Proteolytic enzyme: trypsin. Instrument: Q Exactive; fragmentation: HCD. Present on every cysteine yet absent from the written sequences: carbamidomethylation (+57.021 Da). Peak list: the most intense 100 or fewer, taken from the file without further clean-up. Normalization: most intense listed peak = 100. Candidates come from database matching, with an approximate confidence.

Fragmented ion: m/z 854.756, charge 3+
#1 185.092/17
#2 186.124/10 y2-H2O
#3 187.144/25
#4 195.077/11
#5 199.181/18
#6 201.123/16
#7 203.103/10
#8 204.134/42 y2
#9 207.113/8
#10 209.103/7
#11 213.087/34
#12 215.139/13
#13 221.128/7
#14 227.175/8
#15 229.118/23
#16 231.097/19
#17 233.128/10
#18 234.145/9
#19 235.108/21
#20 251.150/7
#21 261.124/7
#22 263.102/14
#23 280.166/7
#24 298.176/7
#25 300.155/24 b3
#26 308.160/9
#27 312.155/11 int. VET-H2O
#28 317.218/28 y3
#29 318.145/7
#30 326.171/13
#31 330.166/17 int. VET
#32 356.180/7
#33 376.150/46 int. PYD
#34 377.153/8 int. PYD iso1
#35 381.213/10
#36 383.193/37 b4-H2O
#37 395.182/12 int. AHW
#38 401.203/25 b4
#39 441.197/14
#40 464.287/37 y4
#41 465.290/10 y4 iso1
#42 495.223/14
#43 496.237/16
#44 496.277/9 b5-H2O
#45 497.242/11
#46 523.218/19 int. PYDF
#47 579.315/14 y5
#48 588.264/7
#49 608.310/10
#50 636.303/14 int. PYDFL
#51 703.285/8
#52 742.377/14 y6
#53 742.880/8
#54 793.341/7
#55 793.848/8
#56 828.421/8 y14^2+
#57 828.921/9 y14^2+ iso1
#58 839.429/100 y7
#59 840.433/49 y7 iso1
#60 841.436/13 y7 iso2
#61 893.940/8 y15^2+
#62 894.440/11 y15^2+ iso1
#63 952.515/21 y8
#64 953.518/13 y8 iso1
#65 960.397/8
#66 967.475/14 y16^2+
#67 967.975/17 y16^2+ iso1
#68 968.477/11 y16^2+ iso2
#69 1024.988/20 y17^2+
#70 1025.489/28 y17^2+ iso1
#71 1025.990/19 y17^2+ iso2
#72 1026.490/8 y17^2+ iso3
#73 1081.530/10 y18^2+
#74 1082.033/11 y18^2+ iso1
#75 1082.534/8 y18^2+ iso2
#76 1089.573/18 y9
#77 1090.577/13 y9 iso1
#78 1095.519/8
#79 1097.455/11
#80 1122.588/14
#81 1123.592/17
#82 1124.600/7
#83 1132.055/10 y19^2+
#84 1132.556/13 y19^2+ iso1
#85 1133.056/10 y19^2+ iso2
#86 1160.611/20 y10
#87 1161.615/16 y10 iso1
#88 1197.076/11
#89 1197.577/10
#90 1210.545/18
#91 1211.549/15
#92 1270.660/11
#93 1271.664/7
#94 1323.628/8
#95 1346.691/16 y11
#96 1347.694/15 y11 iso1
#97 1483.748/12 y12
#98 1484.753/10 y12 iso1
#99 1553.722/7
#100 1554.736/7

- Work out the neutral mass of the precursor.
  Result 2561.246 Da; calc: (m/z − 1.00728) × 3.

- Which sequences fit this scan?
  * AVETIDFMTAHWAHLPYDFLGK (0.99)